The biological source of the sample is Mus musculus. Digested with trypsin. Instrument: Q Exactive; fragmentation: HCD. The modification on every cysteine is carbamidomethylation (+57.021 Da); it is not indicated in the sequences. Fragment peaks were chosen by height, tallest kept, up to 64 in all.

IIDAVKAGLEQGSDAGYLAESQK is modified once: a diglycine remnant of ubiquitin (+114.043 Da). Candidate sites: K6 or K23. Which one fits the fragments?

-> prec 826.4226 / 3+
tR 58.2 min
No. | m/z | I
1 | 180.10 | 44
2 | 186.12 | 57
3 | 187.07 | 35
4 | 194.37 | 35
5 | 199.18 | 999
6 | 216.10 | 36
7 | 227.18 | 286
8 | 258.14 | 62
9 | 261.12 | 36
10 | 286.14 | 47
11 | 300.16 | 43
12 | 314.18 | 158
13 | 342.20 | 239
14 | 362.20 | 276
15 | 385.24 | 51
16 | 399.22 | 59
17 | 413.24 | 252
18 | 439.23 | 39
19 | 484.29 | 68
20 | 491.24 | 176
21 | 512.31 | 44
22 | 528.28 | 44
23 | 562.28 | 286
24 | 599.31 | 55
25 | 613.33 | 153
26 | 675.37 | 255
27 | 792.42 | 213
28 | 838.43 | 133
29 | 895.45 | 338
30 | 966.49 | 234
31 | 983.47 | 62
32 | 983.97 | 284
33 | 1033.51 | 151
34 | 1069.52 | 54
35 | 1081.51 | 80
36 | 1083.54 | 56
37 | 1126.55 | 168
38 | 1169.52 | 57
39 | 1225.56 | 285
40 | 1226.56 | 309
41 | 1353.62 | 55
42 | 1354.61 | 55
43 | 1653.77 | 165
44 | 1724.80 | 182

The location is K6: IIDAVK[+114.0429]AGLEQGSDAGYLAESQK. Supporting ion data: y5 at 562.28, y8 at 895.45 and y12 at 1225.56. Fit: K6, not K23.

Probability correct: 99%
Ions assigned: int. DA = 187.07, a2 = 199.18, int. SQ = 216.10, b2 = 227.18, y2-NH3 = 258.14, int. DAV = 286.14, int. IDA = 300.16, int. K[+114.0429]A = 314.18, b3 = 342.20, y3 = 362.20, a4 = 385.24, int. IDAV = 399.22, b4 = 413.24, y8-H2O^2 = 439.23, int. AVK[+114.0429]A = 484.29, y4 = 491.24, b5 = 512.31, int. DAVK[+114.0429] = 528.28, y5 = 562.28, y6 = 675.37, y7 = 838.43, y8 = 895.45, y9 = 966.49, y18^2 = 983.47, y10 = 1081.51, y12 = 1225.56, y12 M+1 = 1226.56, y13 = 1353.62, y13 M+1 = 1354.61